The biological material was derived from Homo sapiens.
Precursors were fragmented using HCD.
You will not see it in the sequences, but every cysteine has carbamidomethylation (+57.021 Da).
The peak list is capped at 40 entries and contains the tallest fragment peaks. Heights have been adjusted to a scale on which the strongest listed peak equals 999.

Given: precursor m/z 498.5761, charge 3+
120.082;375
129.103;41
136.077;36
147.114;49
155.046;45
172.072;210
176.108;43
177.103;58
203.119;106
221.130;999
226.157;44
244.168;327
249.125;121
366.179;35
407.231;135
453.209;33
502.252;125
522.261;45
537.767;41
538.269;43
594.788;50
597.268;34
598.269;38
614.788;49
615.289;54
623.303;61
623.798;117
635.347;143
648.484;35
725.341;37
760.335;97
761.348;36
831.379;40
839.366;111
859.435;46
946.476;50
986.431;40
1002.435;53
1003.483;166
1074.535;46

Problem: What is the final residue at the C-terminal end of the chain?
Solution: Lysine (K).

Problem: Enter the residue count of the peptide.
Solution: Number of residues: 14.

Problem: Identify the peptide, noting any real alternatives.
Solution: TFGNAGSSHLDYPK
Match confidence: 99%

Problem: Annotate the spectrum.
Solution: 120.082 = imm F; 129.103 = y1-18; 136.077 = imm Y; 147.114 = y1; 172.072 = internal GN; 221.130 = a2; 226.157 = y2-18; 244.168 = y2; 249.125 = b2; 366.179 = internal HLD; 407.231 = y3; 453.209 = internal SHLD; 502.252 = y9^2; 522.261 = y4; 537.767 = y10^2; 538.269 = y10^2 iso1; 594.788 = y11^2; 614.788 = y12-17^2; 615.289 = y12-17^2 iso1; 623.303 = y12^2; 635.347 = y5; 859.435 = y7; 946.476 = y8; 1003.483 = y9; 1074.535 = y10

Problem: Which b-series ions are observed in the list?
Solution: b2.